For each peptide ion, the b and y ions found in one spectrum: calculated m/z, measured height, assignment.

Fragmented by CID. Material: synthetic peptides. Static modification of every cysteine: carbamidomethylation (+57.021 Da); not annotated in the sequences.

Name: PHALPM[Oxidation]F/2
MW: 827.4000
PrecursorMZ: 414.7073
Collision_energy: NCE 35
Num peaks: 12
166.086 55 y1
235.119 30 b2
258.650 14 b5++
306.156 26 b3
313.122 18 y2
332.168 94 b6++
410.174 22 y3
419.240 25 b4
516.293 9 b5
523.258 10 y4
594.296 3 y5
663.328 100 b6

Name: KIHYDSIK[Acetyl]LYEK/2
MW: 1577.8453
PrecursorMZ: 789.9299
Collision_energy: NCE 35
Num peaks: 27
276.155 4 y2
379.245 5 b3
439.219 7 y3
461.766 3 y7++
514.282 2 b8++
542.309 6 b4
552.303 8 y4
570.824 7 b9++
600.811 6 y9++
652.356 4 b10++
657.336 13 b5
669.340 100 y10++
716.877 7 b11++
722.408 10 y5
725.882 38 y11++
744.367 5 b6
835.492 4 y6
857.452 6 b7
922.524 21 y7
1027.557 8 b8
1037.551 26 y8
1140.641 15 b9
1200.615 43 y9
1303.704 13 b10
1337.674 12 y10
1432.747 6 b11
1450.758 4 y11

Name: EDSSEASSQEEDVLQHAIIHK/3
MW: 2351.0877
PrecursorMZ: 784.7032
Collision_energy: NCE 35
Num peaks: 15
480.293 2 y8++
529.827 9 y9++
548.183 2 b5
581.377 1 y5
619.221 1 b6
651.862 5 y11++
706.253 1 b7
716.383 4 y12++
718.436 1 y6
823.928 43 y14++
867.444 87 y15++
902.963 100 y16++
967.484 25 y17++
1011.000 12 y18++
1054.516 23 y19++

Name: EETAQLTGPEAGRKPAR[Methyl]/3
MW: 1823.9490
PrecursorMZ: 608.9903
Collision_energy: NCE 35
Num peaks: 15
259.092 3 b2
349.725 3 y6++
360.140 1 b3
385.243 10 y7++
431.177 1 b4
498.291 13 y9++
526.802 82 y10++
559.236 3 b5
577.325 80 y11++
633.867 100 y12++
672.320 3 b6
698.442 57 y6
733.415 21 y14++
773.368 2 b7
783.939 39 y15++

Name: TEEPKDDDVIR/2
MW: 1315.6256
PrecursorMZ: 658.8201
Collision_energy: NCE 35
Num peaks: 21
231.098 14 b2
288.203 3 y2
360.140 9 b3
387.271 26 y3
430.727 8 y7++
479.254 79 y8++
502.298 18 y4
543.775 9 y9++
571.764 5 b10++
585.288 3 b5
608.296 5 y10++
617.325 16 y5
700.315 6 b6
732.352 29 y6
815.342 9 b7
860.447 8 y7
930.369 18 b8
957.500 100 y8
1029.437 3 b9
1086.543 8 y9
1142.521 4 b10

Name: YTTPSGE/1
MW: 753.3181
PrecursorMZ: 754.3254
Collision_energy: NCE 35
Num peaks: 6
292.114 4 y3
389.167 100 y4
490.214 31 y5
550.251 3 b5
591.262 1 y6
607.272 7 b6

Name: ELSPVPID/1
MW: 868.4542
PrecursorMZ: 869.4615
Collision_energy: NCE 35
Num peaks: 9
330.166 3 b3
344.182 100 y3
427.219 2 b4
443.250 2 y4
526.287 80 b5
540.303 84 y5
623.340 3 b6
627.335 29 y6
736.424 80 b7

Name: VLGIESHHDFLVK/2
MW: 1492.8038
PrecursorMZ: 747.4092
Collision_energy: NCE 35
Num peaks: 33
213.160 1 b2
246.181 7 y2
270.181 9 b3
359.265 7 y3
368.703 1 b7++
383.265 4 b4
437.233 2 b8++
448.243 4 y7++
491.759 7 y8++
494.746 6 b9++
506.334 43 y4
512.308 6 b5
556.280 11 y9++
568.280 37 b10++
599.340 3 b6
612.822 16 y10++
621.361 22 y5
624.822 100 b11++
641.333 78 y11++
674.356 64 b12++
697.875 40 y12++
736.399 14 b7
758.420 28 y6
873.458 17 b8
895.478 27 y7
982.510 50 y8
988.485 55 b9
1111.553 54 y9
1135.553 22 b10
1224.637 3 y10
1248.637 31 b11
1281.659 23 y11
1347.706 34 b12

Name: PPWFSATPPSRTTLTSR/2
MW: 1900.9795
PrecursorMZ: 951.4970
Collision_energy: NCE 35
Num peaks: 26
363.199 4 y3
381.192 8 b3
476.283 4 y4
528.261 12 b4
558.312 4 y10++
577.330 6 y5
615.293 8 b5
678.378 10 y6
686.330 8 b6
687.870 6 y13++
713.859 4 b13++
761.405 6 y14++
770.401 21 b14++
787.377 23 b7
820.925 4 b15++
854.444 29 y15++
864.441 17 b16++
884.430 6 b8
902.971 38 y16++
921.511 100 y8
1018.564 4 y9
1115.617 21 y10
1216.664 6 y11
1224.616 6 b11
1287.702 4 y12
1727.875 8 b16

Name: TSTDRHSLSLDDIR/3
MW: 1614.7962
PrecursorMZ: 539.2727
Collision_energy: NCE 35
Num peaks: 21
175.119 1 y1
288.203 41 y2
349.664 2 b6++
393.180 4 b7++
403.230 1 y3
405.162 1 b4
449.723 7 b8++
493.239 3 b9++
518.257 5 y4
549.781 2 b10++
561.263 1 b5
606.328 4 y10++
607.294 5 b11++
631.341 3 y5
664.807 100 b12++
698.322 3 b6
714.365 10 y12++
718.373 11 y6
757.882 2 y13++
831.457 2 y7
898.438 2 b8

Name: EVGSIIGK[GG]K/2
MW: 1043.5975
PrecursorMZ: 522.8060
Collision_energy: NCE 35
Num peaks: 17
229.118 8 b2
336.724 12 y5++
373.172 3 b4
380.240 3 y6++
389.251 6 y2
408.751 33 y7++
446.272 100 y3
449.753 34 b8++
458.285 12 y8++
486.256 9 b5
559.356 80 y4
599.340 7 b6
656.361 1 b7
672.440 24 y5
759.472 5 y6
816.494 48 y7
898.499 6 b8